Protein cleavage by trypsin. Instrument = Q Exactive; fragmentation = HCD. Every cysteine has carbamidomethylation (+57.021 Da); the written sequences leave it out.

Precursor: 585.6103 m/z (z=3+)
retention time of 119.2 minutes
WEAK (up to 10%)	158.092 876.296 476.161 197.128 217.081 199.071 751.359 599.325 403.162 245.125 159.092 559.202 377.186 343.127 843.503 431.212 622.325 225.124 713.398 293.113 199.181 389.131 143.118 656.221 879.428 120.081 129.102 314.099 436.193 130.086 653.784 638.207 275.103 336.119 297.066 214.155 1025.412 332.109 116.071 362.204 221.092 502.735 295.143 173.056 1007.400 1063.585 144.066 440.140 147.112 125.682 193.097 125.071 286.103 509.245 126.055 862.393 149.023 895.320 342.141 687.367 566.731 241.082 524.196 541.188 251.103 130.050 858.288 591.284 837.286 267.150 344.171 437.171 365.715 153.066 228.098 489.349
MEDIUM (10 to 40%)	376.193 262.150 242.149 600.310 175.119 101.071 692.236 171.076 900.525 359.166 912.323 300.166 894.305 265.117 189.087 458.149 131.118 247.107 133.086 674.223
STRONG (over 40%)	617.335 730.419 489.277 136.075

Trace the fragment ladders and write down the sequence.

Precursor m/z 585.6103, charge 3+, neutral mass 1753.809 Da.

y ions in order from the C-terminus, measured from water plus a proton (19.018):
y1 175.119: +156.101 = R
y2 262.150: +87.031 = S
y3 376.193: +114.043 = N
y4 489.277: +113.084 = L/I
y5 617.335: +128.058 = Q
y6 730.419: +113.084 = L/I
y7 843.503: +113.084 = L/I
y8 900.525: +57.022 = G
y9 1063.585: +163.060 = Y
Intact peptide (MH+) less the final y ion: 691.23 = an open gap

b series, reading in from the N-terminus, initial value a proton (1.007):
b2 217.081: +216.074 = a mass that would fit D + T, or E + S
b3 332.109: +115.028 = D
b4 389.131: +57.022 = G
b5 476.161: +87.030 = S
b7 692.236: +216.075 = a mass that would fit D + T, or E + S
b9 912.323: +220.087 = a mass that would fit G + Y
b10 1025.412: +113.089 = L/I

These steps get as far as {216.074}DGS{216.075}YGLLQLNSR, leaving the gaps open. I and L are not distinguished.

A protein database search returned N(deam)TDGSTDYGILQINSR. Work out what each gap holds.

Gap 216.074 -> N(deam)T (216.075)
Gap 216.075 -> TD (216.075)
Total: 1753.812 Da calculated, 1753.809 Da from the precursor.

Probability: 99%
Peak assignments: {"y5": 617.335, "y6": 730.419, "y4": 489.277, "imm(Y)": 136.075, "y3": 376.193, "y2": 262.150, "int. LQ": 242.149, "y5-17": 600.310, "y1": 175.119, "imm(Q)": 101.071, "b7": 692.236, "y8": 900.525, "y3-17": 359.166, "b9": 912.323, "y5-18^2": 300.166, "b9-18": 894.305, "a2": 189.087, "b5-18": 458.149, "b7-18": 674.223, "y1-17": 158.092, "b5": 476.161, "b2": 217.081, "b2-18": 199.071, "y5-18": 599.325, "y2-17": 245.125, "b6-18": 559.202, "y7": 843.503, "y6-17": 713.398, "b4": 389.131, "b3-18": 314.099, "int. DYG": 336.119, "int. LQ-28": 214.155, "b10": 1025.412, "b3": 332.109, "int. YG": 221.092, "int. DG": 173.056, "b10-18": 1007.400, "y9": 1063.585, "int. YG-28": 193.097, "b8-18": 837.286, "y6^2": 365.715}